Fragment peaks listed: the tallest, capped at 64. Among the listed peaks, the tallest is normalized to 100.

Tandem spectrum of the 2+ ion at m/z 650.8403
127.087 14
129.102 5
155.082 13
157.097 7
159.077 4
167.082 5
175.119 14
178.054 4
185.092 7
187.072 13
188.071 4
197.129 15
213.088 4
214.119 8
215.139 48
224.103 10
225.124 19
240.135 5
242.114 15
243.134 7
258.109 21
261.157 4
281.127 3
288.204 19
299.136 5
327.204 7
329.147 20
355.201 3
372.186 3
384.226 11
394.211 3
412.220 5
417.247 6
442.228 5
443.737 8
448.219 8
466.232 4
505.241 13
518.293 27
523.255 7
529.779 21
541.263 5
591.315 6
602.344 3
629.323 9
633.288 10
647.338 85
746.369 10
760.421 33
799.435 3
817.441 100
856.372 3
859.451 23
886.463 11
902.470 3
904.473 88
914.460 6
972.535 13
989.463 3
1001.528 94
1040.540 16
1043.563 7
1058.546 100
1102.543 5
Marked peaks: 127.087 [internal GP-CO]; 155.082 [internal GP]; 157.097 [internal PS-CO]; 167.082 [internal PS-H2O]; 175.119 [y1]; 185.092 [internal PS]; 215.139 [a2]; 224.103 [internal GPS-H2O]; 225.124 [b2-H2O]; 242.114 [internal GPS]; 243.134 [b2]; 288.204 [y2]; 299.136 [internal GPSG]; 417.247 [y3]; 443.737 [y8-H2O 2+]; 466.232 [b5-H2O]; 518.293 [y4]; 523.255 [b6-H2O]; 529.779 [y10 2+]; 541.263 [b6]; 629.323 [y5-H2O]; 647.338 [y5]; 760.421 [y6]; 799.435 [y7-H2O]; 817.441 [y7]; 886.463 [y8-H2O]; 904.473 [y8]; 1001.528 [y9]; 1040.540 [y10-H2O]; 1058.546 [y10]
Rank 1: ELGPSGIETELR [confident, 99%]
Modified residues: none; Molecular formula: C55H93N15O21; Calculated mass: 1299.6670 Da; Intensity explained: 76%; Cleavages seen: 10 of 11; Taxon: Mus musculus; Neutral mass: 1299.666 Da; Residues the ladder does not order: E1-L2

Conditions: The material is from Mus musculus. Mouse spermatogonial stem cells were differentiated in vitro for 48 h by co-culture with testicular somatic cells, and lysates were used for pull-down with biotinylated histone H3 peptides. Unmodified H3, H3K9me2 and H3S10ph peptide baits (three replicates each) were compared to identify modification-specific binding proteins. Sample conditions: strain: EGFP-SSC cell line; material: spermatogonial stem cell lysate; time: 48 h differentiation co-culture; extract: biotin-streptavidin peptide pull-down, on-bead digest. Proteins were proteolysed with trypsin. The peptides were measured on Orbitrap Fusion Lumos. The software merged each recognised isotope cluster into one peak at charge 1.